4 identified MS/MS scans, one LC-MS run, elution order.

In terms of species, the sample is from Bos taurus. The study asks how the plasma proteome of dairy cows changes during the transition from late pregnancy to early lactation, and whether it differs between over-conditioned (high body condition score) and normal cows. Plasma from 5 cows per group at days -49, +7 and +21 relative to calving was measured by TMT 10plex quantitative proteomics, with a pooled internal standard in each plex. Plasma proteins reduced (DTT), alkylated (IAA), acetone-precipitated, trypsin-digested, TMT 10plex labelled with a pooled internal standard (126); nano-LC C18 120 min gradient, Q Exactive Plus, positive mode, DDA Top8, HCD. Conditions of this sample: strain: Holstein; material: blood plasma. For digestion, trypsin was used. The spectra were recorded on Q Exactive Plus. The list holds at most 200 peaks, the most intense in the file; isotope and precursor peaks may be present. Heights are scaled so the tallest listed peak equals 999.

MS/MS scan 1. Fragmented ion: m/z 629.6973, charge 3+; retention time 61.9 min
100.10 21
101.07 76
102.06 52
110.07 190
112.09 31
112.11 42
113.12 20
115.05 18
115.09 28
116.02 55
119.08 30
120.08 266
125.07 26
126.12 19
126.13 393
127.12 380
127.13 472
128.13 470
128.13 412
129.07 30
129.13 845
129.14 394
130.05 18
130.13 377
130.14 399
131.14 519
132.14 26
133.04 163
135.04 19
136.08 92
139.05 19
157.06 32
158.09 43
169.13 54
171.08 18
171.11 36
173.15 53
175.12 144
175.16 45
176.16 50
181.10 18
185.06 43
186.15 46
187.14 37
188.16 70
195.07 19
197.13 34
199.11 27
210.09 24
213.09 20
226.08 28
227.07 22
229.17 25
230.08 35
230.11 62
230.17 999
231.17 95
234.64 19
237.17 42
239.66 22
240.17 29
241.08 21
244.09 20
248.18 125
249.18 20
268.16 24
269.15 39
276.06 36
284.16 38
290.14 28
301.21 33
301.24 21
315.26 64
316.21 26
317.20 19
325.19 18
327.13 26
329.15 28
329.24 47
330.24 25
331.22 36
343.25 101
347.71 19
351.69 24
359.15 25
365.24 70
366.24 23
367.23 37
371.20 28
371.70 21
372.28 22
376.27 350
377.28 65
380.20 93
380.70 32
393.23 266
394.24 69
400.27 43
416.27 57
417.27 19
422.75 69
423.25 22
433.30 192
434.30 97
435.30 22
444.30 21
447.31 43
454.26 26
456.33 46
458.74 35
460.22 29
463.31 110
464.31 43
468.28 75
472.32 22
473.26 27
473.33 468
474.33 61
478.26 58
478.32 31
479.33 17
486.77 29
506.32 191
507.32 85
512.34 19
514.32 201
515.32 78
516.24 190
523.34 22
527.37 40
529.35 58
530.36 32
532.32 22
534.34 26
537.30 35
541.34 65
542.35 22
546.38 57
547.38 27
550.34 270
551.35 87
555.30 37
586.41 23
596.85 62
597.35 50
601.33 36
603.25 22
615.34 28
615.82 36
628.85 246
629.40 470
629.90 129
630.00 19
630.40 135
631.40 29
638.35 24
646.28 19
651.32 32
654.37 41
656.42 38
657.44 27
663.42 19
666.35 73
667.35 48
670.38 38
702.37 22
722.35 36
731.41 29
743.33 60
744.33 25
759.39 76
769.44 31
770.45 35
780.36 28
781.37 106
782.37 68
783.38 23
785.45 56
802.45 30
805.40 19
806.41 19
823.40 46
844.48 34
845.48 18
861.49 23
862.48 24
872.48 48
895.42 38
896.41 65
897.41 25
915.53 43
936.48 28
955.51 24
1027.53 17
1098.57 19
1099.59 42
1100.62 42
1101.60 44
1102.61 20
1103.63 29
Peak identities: 376.27 -> y1 +K(tmt), 473.33 -> y2 +P, 237.17 -> y2²⁺, 586.41 -> y3 +L, 657.44 -> y4 +A, 331.22 -> b1 +(tmt)-T, 468.28 -> b2 +H, 234.64 -> b2²⁺, 615.34 -> b3 +F, 351.69 -> b4²⁺ +S, 759.39 -> b5 +G, 380.20 -> b5²⁺, 872.48 -> b6 +I, 615.82 -> b9²⁺ +TQE, 371.20 -> b5-H2O²⁺, 955.51 -> b7-H2O, 478.26 -> b7-H2O²⁺, 844.48 -> a6, 329.15 -> internal QEA, 359.15 -> internal TQE, 101.07 -> imm. Q, 102.06 -> imm. E, 110.07 -> imm. H, 120.08 -> imm. F, 230.17 -> intact tag, 126.12 -> tag reporter, 126.13 -> tag reporter, 127.12 -> tag reporter, 127.13 -> tag reporter, 128.13 -> tag reporter, 128.13 -> tag reporter, 129.13 -> tag reporter, 129.14 -> tag reporter, 130.13 -> tag reporter, 130.14 -> tag reporter, 131.14 -> tag reporter, 132.14 -> tag reporter M+1, 231.17 -> intact tag M+1, 371.70 -> b5-H2O²⁺ M+1, 377.28 -> y1 M+1, 380.70 -> b5²⁺ M+1, 474.33 -> y2 M+1, 845.48 -> a6 M+1
Putative peptide: (tmt)-THFSGITQEALPK(tmt) (prob. 99%)
Calculated monoisotopic mass: 1886.0667 Da
Bond coverage: 10 of 12
Neutral mass: 1886.070 Da
Order taken from the database: T7-E9

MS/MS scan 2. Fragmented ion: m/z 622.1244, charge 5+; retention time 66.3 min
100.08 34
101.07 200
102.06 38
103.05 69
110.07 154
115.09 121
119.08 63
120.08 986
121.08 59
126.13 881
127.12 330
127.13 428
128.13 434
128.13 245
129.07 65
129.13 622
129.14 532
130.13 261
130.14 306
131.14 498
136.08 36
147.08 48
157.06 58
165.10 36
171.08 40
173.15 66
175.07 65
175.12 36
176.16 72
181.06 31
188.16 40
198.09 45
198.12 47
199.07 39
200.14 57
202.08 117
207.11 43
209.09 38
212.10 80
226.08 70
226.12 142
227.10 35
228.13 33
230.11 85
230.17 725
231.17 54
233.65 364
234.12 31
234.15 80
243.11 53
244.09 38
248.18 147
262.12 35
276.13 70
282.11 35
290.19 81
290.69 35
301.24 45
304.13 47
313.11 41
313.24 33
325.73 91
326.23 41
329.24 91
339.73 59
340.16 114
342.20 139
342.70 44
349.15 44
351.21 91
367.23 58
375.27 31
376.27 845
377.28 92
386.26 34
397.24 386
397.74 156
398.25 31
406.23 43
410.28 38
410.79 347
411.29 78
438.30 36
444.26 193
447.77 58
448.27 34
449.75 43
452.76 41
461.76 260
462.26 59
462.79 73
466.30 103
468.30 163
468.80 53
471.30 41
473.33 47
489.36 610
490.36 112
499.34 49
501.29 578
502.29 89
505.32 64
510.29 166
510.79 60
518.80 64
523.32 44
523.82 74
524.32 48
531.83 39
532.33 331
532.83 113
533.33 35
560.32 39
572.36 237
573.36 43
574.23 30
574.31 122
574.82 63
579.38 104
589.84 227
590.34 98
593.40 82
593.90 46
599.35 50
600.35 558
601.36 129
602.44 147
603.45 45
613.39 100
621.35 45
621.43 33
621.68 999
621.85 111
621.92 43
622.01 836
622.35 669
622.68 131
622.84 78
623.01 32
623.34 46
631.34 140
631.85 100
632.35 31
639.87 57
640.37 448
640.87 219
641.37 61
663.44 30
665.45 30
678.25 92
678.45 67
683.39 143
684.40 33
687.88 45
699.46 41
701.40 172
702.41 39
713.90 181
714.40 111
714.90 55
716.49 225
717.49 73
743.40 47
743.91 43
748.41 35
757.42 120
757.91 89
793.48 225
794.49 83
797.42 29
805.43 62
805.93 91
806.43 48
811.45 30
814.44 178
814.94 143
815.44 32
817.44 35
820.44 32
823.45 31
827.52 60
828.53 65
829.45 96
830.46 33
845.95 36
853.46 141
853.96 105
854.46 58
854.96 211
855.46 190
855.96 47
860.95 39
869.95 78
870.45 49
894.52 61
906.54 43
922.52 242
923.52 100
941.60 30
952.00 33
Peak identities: 376.27 -> y1 +K(tmt), 410.79 -> y3²⁺ +SK(tmt), 468.30 -> y4²⁺ +D, 532.33 -> y5²⁺ +Q, 589.84 -> y6²⁺ +D, 640.37 -> y7²⁺ +T, 713.90 -> y8²⁺ +F, 757.42 -> y9²⁺ +S, 814.44 -> y10²⁺ +N, 952.00 -> y12²⁺ +FQ, 329.24 -> b1 +(tmt)-V, 444.26 -> b2 +D, 501.29 -> b3 +G, 600.35 -> b4 +V, 701.40 -> b5 +T, 523.32 -> y5-H2O²⁺, 523.82 -> y5-NH3²⁺, 748.41 -> y9-H2O²⁺, 805.43 -> y10-H2O²⁺, 869.95 -> y11-NH3²⁺, 683.39 -> b5-H2O, 811.45 -> b6-H2O, 301.24 -> a1, 572.36 -> a4, 147.08 -> internal SS-CO, 157.06 -> internal SS-H2O, 175.07 -> internal SS, 202.08 -> internal SN, 212.10 -> internal TQ-H2O, 230.11 -> internal TQ, 234.12 -> internal NF-CO, 243.11 -> internal QN, 244.09 -> internal DQ, 262.12 -> internal NF, 276.13 -> internal FQ, 349.15 -> internal SNF, 560.32 -> internal DSK(tmt), 101.07 -> imm. Q, 120.08 -> imm. F, 230.17 -> intact tag, 126.13 -> tag reporter, 127.12 -> tag reporter, 127.13 -> tag reporter, 128.13 -> tag reporter, 128.13 -> tag reporter, 129.13 -> tag reporter, 129.14 -> tag reporter, 130.13 -> tag reporter, 130.14 -> tag reporter, 131.14 -> tag reporter, 121.08 -> imm. F M+1, 231.17 -> intact tag M+1, 377.28 -> y1 M+1, 411.29 -> y3²⁺ M+1, 468.80 -> y4²⁺ M+1, 502.29 -> b3 M+1, 524.32 -> y5-NH3²⁺ M+1, 532.83 -> y5²⁺ M+1, 533.33 -> y5²⁺ M+2, 573.36 -> a4 M+1, 590.34 -> y6²⁺ M+1, 601.36 -> b4 M+1, 640.87 -> y7²⁺ M+1, 641.37 -> y7²⁺ M+2, 684.40 -> b5-H2O M+1, 702.41 -> b5 M+1, 714.40 -> y8²⁺ M+1, 714.90 -> y8²⁺ M+2, 757.91 -> y9²⁺ M+1, 805.93 -> y10-H2O²⁺ M+1, 806.43 -> y10-H2O²⁺ M+2, 814.94 -> y10²⁺ M+1, 815.44 -> y10²⁺ M+2, 870.45 -> y11-NH3²⁺ M+1
Putative peptide: (tmt)-VDGVTQSSSNFQNSFTDQDSK(tmt)K(tmt) (prob. 99%)
Calculated monoisotopic mass: 3105.5823 Da
Bond coverage: 15 of 21
Neutral mass: 3105.586 Da
Order taken from the database: Q6-N10, F11-Q12, S20-K21

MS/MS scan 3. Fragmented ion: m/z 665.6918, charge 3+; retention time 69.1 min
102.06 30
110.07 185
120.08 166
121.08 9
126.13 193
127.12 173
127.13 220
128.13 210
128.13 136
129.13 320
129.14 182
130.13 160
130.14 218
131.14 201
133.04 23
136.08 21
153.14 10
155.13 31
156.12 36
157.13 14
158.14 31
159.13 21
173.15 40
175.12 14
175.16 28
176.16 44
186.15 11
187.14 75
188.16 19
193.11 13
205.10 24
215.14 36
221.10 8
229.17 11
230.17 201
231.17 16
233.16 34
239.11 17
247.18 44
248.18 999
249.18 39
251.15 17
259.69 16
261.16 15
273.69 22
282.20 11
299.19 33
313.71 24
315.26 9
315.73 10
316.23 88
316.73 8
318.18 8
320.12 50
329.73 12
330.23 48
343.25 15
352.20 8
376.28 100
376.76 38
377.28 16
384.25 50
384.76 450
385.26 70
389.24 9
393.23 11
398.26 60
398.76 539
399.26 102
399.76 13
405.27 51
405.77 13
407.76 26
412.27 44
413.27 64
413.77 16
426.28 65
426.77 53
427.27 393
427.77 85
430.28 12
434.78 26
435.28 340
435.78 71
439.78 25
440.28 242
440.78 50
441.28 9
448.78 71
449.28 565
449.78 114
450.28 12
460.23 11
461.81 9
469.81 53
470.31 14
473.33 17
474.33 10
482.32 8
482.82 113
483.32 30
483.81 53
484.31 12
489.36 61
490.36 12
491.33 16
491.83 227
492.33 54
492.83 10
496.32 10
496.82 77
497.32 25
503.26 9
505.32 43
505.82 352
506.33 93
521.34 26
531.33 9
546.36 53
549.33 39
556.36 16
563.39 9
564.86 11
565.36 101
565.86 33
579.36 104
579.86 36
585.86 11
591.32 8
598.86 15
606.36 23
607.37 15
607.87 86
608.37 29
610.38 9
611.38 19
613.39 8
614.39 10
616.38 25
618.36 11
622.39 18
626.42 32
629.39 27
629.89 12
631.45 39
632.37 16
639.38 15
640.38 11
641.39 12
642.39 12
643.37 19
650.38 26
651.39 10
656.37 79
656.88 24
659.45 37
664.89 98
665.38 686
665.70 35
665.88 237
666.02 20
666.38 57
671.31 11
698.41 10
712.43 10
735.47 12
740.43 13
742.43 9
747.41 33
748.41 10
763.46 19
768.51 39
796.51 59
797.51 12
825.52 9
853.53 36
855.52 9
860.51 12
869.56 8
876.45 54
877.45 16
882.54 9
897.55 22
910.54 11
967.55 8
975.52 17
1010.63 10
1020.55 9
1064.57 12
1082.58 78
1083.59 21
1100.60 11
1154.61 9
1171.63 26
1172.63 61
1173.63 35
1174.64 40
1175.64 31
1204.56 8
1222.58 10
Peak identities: 376.28 -> y1 +K(tmt), 489.36 -> y2 +L, 626.42 -> y3 +H, 313.71 -> y3²⁺, 860.51 -> y5 +SF, 1020.55 -> y6 +C(cam), 343.25 -> b1 +(tmt)-I, 430.28 -> b2 +S, 531.33 -> b3 +T, 618.36 -> b4 +S, 747.41 -> b5 +E, 876.45 -> b6 +E, 975.52 -> b7 +V, 1222.58 -> b9 +C(cam)S, 412.27 -> b2-H2O, 315.26 -> a1, 102.06 -> imm. E, 110.07 -> imm. H, 120.08 -> imm. F, 133.04 -> imm. C(cam), 230.17 -> intact tag, 126.13 -> tag reporter, 127.12 -> tag reporter, 127.13 -> tag reporter, 128.13 -> tag reporter, 128.13 -> tag reporter, 129.13 -> tag reporter, 129.14 -> tag reporter, 130.13 -> tag reporter, 130.14 -> tag reporter, 131.14 -> tag reporter, 121.08 -> imm. F M+1, 231.17 -> intact tag M+1, 377.28 -> y1 M+1, 490.36 -> y2 M+1, 748.41 -> b5 M+1, 877.45 -> b6 M+1
Putative peptide: (tmt)-ISTSEEVC(cam)SFHLK(tmt) (prob. 90%)
Calculated monoisotopic mass: 1994.0549 Da
Bond coverage: 12 of 12
Neutral mass: 1994.054 Da
Order taken from the database: none

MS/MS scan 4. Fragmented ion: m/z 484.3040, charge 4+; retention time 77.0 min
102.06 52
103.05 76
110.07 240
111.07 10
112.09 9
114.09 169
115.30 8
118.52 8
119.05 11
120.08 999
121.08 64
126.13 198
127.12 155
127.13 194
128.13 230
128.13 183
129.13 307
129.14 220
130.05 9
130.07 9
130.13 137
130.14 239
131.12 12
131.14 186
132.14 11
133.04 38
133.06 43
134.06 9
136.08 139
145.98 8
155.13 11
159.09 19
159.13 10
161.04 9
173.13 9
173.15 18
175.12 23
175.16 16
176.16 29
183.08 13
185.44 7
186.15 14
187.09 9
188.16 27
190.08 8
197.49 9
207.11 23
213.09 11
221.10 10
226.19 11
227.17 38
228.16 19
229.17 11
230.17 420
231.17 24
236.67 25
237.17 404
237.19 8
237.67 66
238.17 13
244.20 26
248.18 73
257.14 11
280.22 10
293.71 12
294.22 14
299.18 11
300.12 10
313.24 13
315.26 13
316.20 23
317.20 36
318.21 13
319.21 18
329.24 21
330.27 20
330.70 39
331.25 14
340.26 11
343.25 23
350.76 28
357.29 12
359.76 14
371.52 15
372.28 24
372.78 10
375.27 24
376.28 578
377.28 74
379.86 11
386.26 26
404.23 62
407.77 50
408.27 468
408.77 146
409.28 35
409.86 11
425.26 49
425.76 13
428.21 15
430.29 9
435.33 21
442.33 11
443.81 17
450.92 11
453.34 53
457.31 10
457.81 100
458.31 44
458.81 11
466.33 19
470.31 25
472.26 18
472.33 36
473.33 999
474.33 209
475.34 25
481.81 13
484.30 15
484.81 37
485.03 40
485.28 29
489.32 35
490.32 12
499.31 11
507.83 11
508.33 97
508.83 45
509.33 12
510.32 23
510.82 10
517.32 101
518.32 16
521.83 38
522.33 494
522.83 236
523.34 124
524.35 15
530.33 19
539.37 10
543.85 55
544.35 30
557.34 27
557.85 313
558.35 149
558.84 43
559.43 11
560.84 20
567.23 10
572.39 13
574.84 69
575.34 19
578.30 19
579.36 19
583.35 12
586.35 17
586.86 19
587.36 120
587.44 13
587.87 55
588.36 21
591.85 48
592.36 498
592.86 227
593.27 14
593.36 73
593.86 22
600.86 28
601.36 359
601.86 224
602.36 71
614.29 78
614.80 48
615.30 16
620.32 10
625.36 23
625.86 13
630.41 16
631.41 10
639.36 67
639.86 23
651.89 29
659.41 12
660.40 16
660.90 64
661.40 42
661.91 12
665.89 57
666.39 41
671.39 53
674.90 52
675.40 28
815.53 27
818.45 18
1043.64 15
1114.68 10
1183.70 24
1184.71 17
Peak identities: 376.28 -> y1 +K(tmt), 473.33 -> y2 +P, 237.17 -> y2²⁺, 293.71 -> y3²⁺ +L, 294.22 -> b1²⁺ +(tmt)-K(tmt), 350.76 -> b2²⁺ +L, 815.53 -> b3 +D, 408.27 -> b3²⁺, 457.81 -> b4²⁺ +V, 522.33 -> b5²⁺ +E, 1114.68 -> b6 +A, 557.85 -> b6²⁺, 601.36 -> b7²⁺ +S, 674.90 -> b8²⁺ +F, 1183.70 -> b7-H2O, 592.36 -> b7-H2O²⁺, 665.89 -> b8-H2O²⁺, 559.43 -> a1, 102.06 -> imm. E, 120.08 -> imm. F, 230.17 -> intact tag, 126.13 -> tag reporter, 127.12 -> tag reporter, 127.13 -> tag reporter, 128.13 -> tag reporter, 128.13 -> tag reporter, 129.13 -> tag reporter, 129.14 -> tag reporter, 130.13 -> tag reporter, 130.14 -> tag reporter, 131.14 -> tag reporter, 121.08 -> imm. F M+1, 132.14 -> tag reporter M+1, 231.17 -> intact tag M+1, 237.67 -> y2²⁺ M+1, 238.17 -> y2²⁺ M+2, 377.28 -> y1 M+1, 408.77 -> b3²⁺ M+1, 409.28 -> b3²⁺ M+2, 458.31 -> b4²⁺ M+1, 458.81 -> b4²⁺ M+2, 474.33 -> y2 M+1, 475.34 -> y2 M+2, 522.83 -> b5²⁺ M+1, 558.35 -> b6²⁺ M+1, 558.84 -> b6²⁺ M+2, 592.86 -> b7-H2O²⁺ M+1, 593.36 -> b7-H2O²⁺ M+2, 593.86 -> b7-H2O²⁺ M+3, 601.86 -> b7²⁺ M+1, 602.36 -> b7²⁺ M+2, 666.39 -> b8-H2O²⁺ M+1, 675.40 -> b8²⁺ M+1, 1184.71 -> b7-H2O M+1
Putative peptide: (tmt)-K(tmt)LDVEASFLPK(tmt) (prob. 99%)
Calculated monoisotopic mass: 1933.1857 Da
Bond coverage: 10 of 10
Neutral mass: 1933.187 Da
Order taken from the database: none